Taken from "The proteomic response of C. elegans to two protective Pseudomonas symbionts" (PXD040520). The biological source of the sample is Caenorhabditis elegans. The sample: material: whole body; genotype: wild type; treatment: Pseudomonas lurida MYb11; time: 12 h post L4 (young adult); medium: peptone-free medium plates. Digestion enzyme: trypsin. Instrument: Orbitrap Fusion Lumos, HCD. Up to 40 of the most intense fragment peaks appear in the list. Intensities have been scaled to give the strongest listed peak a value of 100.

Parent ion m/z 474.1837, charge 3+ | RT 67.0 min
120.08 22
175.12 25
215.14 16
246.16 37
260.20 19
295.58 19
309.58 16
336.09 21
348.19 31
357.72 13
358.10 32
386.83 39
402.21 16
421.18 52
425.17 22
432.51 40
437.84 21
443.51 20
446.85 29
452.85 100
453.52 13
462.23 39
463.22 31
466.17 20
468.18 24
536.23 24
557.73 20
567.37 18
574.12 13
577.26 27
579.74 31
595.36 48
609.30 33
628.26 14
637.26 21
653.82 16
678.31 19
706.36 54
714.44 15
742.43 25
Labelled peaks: y1 (175.12), y2 (246.16), y4 (462.23), y5 (609.30), y6 (706.36), y7++ (402.21), y9++ (536.23), y10++ (579.74), y10+++ (386.83), y11++ (637.26), y11+++ (425.17), y11-H2O++ (628.26), precursor-CH4SO+++ (452.85), precursor-H2O+++ (468.18), imm(F) (120.08)
Ranked matches:
#1 M(+15.99)DSTEPPFSEAR with a calcium ion in place of two protons (+37.947 Da); the site is not settled - 0.90
Protein match: Elongation factor 1-alpha (eef-1A.1, P53013); Protein positions: 155-166